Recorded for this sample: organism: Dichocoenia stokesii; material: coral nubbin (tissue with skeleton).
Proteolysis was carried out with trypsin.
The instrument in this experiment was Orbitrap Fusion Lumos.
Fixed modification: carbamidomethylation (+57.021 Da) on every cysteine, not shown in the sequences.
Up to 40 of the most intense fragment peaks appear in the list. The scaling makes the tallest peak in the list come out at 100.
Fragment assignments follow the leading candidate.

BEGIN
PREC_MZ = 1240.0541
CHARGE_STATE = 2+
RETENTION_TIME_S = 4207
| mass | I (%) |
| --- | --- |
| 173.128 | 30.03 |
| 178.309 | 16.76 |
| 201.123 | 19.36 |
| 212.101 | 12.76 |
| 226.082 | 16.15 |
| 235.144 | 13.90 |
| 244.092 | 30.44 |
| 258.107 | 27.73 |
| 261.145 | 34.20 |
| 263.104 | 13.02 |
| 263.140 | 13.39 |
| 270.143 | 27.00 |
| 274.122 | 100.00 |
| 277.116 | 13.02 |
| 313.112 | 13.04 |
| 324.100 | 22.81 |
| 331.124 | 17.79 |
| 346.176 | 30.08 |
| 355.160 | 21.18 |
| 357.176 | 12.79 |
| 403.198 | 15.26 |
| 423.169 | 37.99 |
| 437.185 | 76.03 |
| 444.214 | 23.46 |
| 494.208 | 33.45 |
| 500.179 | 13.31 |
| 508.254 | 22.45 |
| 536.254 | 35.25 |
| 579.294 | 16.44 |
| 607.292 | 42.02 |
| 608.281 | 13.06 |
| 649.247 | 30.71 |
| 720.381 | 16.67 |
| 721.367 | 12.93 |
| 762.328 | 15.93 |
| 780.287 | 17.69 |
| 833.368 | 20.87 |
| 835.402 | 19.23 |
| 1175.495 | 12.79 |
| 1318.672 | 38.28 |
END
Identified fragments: 261.145 y2, 274.122 b2, 423.169 int. CYV, 437.185 b3, 494.208 int. CYVA, 536.254 b4, 579.294 a5, 607.292 b5, 720.381 b6, 835.402 b7
Peptide: LCYVALDFEQEMQTAASSSSLE (probable)
Modified residues: only the fixed ones | Molecular formula: C105H163N25O40S2 | Calculated mass: 2478.0931 Da | Precursor mass error: +0.2 ppm | Share of listed intensity explained: 41% | Backbone bonds with an ion: 7 of 21 | Measured neutral mass: 2478.094 Da | Specificity: one end was not made by the enzyme | Residues whose order the peaks leave open: L1-C2, F8-S20, L21-E22